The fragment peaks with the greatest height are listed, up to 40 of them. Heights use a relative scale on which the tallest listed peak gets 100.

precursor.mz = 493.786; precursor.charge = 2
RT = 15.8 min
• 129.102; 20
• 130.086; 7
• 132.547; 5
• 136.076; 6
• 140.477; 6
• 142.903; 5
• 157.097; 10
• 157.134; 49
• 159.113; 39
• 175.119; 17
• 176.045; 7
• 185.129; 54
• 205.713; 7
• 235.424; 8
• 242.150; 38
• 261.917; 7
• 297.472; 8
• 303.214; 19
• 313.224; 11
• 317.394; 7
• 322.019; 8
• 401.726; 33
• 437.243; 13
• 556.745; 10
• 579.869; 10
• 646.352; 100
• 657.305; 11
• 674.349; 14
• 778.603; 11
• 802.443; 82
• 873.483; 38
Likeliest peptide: LAGVEVDRK 0.98
Modified residues: none; Backbone bonds with an ion: 5 of 8; Protein's organism: Candidatus Thiodictyon; Precursor neutral mass: 985.557 Da
Annotated peaks:
646.35,y5
802.44,y7
185.13,b2
157.13,a2
873.48,y8
242.15,b3
401.73,y7²⁺
129.10,y1-H2O
303.21,y2
437.24,y8²⁺
157.10,internal GV
130.09,y1-NH3

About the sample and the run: Sampled organism(s): Candidatus Thiodictyon syntrophicum str. Cad16. Proteolysis: trypsin. Instrument used: Q Exactive. Fragmentation used: HCD.